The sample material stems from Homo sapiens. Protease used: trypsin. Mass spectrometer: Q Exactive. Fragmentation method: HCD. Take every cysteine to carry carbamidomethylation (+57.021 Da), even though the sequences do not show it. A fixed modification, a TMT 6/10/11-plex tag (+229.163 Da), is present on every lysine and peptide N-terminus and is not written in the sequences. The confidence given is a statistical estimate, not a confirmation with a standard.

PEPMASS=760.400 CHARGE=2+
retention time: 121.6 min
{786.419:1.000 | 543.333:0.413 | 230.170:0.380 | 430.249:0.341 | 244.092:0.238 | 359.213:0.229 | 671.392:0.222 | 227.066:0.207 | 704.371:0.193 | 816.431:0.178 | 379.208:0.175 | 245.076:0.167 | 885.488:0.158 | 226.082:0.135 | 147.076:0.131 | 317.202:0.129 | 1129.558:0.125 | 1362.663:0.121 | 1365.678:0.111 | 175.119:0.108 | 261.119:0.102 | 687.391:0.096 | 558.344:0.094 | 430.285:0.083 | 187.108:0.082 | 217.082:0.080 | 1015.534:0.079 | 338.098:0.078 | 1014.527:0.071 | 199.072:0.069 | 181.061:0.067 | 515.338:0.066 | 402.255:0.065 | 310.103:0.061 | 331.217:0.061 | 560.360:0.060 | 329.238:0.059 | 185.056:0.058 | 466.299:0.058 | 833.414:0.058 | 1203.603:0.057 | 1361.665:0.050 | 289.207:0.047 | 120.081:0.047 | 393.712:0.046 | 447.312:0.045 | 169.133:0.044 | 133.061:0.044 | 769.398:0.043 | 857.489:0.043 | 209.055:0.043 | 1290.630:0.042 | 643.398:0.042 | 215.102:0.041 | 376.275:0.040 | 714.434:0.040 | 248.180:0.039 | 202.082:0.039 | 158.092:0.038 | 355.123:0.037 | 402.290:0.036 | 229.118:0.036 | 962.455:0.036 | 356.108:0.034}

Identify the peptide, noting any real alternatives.
SLQEEPVEGFR
Assignment confidence: 0.99
Runners-up: none found

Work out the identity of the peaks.
F immonium at 120.081, y1-NH3 at 158.092, y1 at 175.119, tag ion at 230.170, a1 at 289.207, b1 at 317.202, y3 at 379.208, a2 at 402.290, b2 at 430.285, b3 at 558.344, b4 at 687.391, y6 at 704.371, b5 at 816.431, y7 at 833.414, y8 at 962.455, y10 at 1203.603

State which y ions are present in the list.
y1, y3, y6, y7, y8 and y10.